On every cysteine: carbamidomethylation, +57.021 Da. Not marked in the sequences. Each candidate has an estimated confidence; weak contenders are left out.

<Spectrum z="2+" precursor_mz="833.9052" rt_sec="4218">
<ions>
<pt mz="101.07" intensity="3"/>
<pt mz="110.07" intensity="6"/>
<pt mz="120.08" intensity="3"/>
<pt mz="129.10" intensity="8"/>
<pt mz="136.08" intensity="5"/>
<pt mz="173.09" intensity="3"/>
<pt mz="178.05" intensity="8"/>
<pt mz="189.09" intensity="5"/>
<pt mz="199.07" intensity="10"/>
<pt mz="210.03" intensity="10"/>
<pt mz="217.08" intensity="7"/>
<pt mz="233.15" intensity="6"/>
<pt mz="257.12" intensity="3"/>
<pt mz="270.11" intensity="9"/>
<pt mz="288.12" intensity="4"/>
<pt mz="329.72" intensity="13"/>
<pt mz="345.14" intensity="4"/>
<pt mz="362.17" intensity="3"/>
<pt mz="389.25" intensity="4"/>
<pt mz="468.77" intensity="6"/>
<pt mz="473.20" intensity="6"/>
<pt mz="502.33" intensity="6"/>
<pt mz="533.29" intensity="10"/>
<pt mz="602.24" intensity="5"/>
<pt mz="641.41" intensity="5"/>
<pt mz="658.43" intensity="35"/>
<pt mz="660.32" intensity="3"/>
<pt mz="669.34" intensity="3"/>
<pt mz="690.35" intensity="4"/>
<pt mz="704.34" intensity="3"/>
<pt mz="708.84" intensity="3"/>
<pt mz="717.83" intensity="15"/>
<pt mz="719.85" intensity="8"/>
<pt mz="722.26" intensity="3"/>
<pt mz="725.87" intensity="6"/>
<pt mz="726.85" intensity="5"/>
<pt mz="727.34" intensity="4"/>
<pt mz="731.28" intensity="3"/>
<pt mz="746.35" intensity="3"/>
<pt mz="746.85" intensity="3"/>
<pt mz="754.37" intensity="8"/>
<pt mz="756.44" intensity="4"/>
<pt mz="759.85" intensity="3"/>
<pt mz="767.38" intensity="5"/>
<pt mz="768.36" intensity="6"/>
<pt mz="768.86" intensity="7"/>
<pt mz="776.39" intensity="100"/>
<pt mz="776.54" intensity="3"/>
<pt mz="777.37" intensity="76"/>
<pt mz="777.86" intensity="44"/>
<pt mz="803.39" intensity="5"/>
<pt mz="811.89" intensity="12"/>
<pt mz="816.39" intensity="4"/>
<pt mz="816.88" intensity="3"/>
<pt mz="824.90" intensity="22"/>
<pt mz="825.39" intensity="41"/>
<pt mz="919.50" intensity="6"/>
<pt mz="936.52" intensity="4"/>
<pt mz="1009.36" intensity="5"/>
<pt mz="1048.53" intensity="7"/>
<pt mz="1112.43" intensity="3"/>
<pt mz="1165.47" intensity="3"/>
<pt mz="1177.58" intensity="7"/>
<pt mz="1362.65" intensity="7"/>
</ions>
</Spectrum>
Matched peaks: Imm-Q at 101.07, Imm-Y at 136.08, internal-TA at 173.09, a2 at 189.09, b2-H2O at 199.07, b2 at 217.08, y2 at 233.15, internal-AGQ at 257.12, b3-H2O at 270.11, b3 at 288.12, b4 at 345.14, y3 at 389.25, y7++ at 468.77, b5 at 473.20, y4 at 502.33, y8++ at 533.29, b6 at 602.24, y5-NH3 at 641.41, y5 at 658.43, y11++ at 690.35, b12++ at 717.83, y12++ at 725.87, b7 at 731.28, y6-NH3 at 756.44, b13-NH3++ at 759.85, y13-H2O++ at 767.38, b13++ at 768.36, b13++ iso1 at 768.86, y13++ at 776.39, precursor-H2O++ at 824.90, precursor-NH3++ at 825.39, y7-NH3 at 919.50, y7 at 936.52, b9 at 1009.36, y8-NH3 at 1048.53, b10 at 1165.47, y9-NH3 at 1177.58, y11-NH3 at 1362.65
Interpretation: DTAGQEEYDRLRTL
Reliability: 99%
Alternatives: none close
Modified residues: none
Monoisotopic mass: 1665.7958 Da
Bond coverage: 12 of 13
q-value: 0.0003
Protein: Rho-related GTP-binding protein RhoG (RHOG, P84095)
Protein's organism: Homo sapiens

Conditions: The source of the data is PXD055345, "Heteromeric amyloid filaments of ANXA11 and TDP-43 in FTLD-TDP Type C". Species sampled: Homo sapiens. Sample details: material: prefrontal cortex, sarkosyl-insoluble filament extract; clinical group: FTLD-TDP type C; extract: sarkosyl-insoluble, chymotrypsin digest; fraction: 1. The enzyme used for digestion was chymotrypsin. Spectra were recorded on Q Exactive Plus using HCD fragmentation.